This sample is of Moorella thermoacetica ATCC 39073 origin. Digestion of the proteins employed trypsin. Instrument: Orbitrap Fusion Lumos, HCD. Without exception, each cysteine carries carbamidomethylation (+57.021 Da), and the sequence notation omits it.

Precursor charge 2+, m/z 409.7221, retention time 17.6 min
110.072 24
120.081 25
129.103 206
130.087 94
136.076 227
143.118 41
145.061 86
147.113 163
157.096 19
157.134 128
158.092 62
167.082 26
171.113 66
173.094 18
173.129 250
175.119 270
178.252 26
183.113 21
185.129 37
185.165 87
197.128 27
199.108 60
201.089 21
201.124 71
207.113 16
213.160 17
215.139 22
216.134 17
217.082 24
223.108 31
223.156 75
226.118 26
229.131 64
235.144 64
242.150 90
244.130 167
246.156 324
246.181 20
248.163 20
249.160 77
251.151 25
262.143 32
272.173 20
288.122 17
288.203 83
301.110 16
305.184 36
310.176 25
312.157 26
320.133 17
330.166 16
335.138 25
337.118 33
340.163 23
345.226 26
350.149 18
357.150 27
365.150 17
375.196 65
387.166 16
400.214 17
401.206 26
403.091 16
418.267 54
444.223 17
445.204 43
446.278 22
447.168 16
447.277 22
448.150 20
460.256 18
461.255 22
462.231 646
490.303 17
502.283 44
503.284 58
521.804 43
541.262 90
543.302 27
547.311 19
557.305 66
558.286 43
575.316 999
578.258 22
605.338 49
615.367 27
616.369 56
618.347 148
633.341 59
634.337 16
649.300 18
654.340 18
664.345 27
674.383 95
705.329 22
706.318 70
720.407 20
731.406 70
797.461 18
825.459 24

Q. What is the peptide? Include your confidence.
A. SGVLSEAR
Confidence: 99%
Alternative assignments: nothing close

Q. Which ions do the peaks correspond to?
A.
  129.103 GV-CO internal
  145.061 b2
  157.096 GV internal
  158.092 y1-NH3
  173.094 EA-CO internal
  175.119 y1
  185.165 VL-CO internal
  201.089 EA internal
  213.160 VL internal
  216.134 a3
  217.082 SE internal
  223.108 y4-NH3++
  226.118 b3-H2O
  229.131 y2-NH3
  244.130 b3
  246.156 y2
  312.157 LSE-H2O internal
  330.166 LSE internal
  375.196 y3
  401.206 precursor-NH3++
  444.223 y4-H2O
  445.204 y4-NH3
  462.231 y4
  557.305 y5-H2O
  558.286 y5-NH3
  575.316 y5
  674.383 y6
  731.406 y7
Another precursor seems to contribute: TVAELGTK (2+), giving y1 147.113, b2 201.124, y2 248.163, y3 305.184, y4 418.267, y5 547.311, y6 618.347